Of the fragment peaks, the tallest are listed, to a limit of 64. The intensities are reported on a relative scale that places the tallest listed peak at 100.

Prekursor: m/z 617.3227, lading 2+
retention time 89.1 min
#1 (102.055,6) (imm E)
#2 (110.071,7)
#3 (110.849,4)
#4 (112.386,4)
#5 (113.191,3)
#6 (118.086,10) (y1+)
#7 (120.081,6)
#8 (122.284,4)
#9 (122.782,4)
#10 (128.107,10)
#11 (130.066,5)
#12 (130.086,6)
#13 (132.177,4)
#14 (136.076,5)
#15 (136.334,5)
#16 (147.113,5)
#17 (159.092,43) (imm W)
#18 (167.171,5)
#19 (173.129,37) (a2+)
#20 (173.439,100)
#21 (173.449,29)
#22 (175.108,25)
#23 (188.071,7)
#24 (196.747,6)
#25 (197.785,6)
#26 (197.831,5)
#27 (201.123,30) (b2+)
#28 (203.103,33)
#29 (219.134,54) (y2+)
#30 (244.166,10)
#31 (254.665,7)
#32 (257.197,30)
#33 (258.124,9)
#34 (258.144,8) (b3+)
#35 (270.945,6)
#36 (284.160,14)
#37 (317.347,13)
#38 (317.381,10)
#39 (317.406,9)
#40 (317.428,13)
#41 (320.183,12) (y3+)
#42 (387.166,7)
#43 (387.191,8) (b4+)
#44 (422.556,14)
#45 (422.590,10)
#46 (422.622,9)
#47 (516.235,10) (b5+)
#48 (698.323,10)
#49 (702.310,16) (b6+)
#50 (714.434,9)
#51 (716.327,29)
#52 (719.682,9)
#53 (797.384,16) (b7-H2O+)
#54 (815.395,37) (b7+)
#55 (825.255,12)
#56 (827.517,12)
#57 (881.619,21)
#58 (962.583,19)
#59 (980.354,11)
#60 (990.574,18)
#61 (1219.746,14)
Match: VTGEEWLVTTV [99%]
Modified residues: none | Molecular formula: C56H88N12O19 | Intensity explained: 32% | Bond coverage: 9 of 10 | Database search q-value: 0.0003 | Organism: Homo sapiens | Measured neutral mass: 1232.631 Da | Order taken from the database: V1-T2

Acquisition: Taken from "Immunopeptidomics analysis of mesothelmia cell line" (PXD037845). Species of origin: Homo sapiens. No protease was added before measurement. MS/MS acquired on Orbitrap Fusion.